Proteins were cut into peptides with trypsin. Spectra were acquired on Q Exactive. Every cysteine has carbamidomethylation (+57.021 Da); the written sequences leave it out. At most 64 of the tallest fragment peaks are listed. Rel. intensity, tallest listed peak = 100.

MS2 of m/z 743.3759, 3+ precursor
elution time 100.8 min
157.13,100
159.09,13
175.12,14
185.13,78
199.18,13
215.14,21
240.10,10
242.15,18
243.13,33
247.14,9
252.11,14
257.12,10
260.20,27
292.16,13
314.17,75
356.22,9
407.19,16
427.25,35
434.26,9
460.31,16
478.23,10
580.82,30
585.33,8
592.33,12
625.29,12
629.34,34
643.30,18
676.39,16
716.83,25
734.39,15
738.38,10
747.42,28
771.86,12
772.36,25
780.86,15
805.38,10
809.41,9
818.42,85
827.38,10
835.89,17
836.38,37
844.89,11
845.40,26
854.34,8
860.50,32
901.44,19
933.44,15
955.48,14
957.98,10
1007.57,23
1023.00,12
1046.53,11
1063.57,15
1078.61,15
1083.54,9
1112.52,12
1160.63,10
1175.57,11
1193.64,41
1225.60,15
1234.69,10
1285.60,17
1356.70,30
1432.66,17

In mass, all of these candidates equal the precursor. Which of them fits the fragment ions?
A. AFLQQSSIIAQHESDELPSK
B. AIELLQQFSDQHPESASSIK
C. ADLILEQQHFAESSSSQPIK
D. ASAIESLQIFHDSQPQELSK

(B)

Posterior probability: 0.99
Peak labels:
ion	m/z
a2	157.13
b2	185.13
IE-CO internal	215.14
LQ internal	242.15
IE internal	243.13
QQ internal	257.12
y2	260.20
b3	314.17
IEL internal	356.22
b4	427.25
y4	434.26
y6	592.33
y12 2+	643.30
y13 2+	716.83
y14-H2O 2+	771.86
y14-NH3 2+	772.36
y14 2+	780.86
y8	818.42
y15-H2O 2+	835.89
y15-NH3 2+	836.38
y15 2+	844.89
y16 2+	901.44
y9	955.48
y17 2+	957.98
y10	1083.54
y12	1285.60
y13	1432.66
Another precursor seems to contribute: KYDAFLASESLIK [z=2] - b2 292.16, b3 407.19, y4 460.31, b4 478.23, b5 625.29, y6 676.39, b6 738.38, y7 747.42, b7 809.41, y8 860.50, y9 1007.57, y10 1078.61, b10 1112.52, y11 1193.64, b11 1225.60, y12 1356.70